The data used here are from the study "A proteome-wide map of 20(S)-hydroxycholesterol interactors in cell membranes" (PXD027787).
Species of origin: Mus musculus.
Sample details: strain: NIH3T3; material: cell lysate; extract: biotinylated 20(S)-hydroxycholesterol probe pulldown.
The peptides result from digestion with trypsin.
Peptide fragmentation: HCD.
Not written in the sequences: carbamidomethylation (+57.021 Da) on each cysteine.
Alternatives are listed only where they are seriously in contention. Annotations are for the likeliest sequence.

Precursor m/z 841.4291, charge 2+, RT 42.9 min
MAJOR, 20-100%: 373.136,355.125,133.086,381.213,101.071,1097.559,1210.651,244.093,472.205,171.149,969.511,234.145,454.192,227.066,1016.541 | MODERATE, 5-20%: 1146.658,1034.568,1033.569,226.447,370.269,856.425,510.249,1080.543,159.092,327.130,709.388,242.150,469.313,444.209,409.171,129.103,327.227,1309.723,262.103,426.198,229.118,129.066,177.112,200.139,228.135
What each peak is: {"234.145": "y_2 +SK", "381.213": "y_3 +F", "709.388": "y_6 +NTI", "856.425": "y_7 +M[Oxidation]", "969.511": "y_8 +L", "1097.559": "y_9 +Q", "1210.651": "y_10 +I", "1309.723": "y_11 +V", "373.136": "b_3 +EDQ", "472.205": "b_4 +V", "129.103": "y_1-18", "1033.569": "y_9-64", "1080.543": "y_9-17", "1146.658": "y_10-64", "227.066": "b_2-18", "355.125": "b_3-18", "454.192": "b_4-18", "444.209": "a_4", "200.139": "internal-QV-28", "228.135": "internal-QV", "242.150": "internal-IQ", "244.093": "internal-DQ", "101.071": "Q immonium", "1034.568": "y_9-64 M+1"}
Possible peptides:
1) EDQVIQLM[Oxidation]NTIFSK (99%)
Mods: oxidation on M8
Theoretical neutral mass: 1680.8393 Da
Cleavages seen: 8 of 13
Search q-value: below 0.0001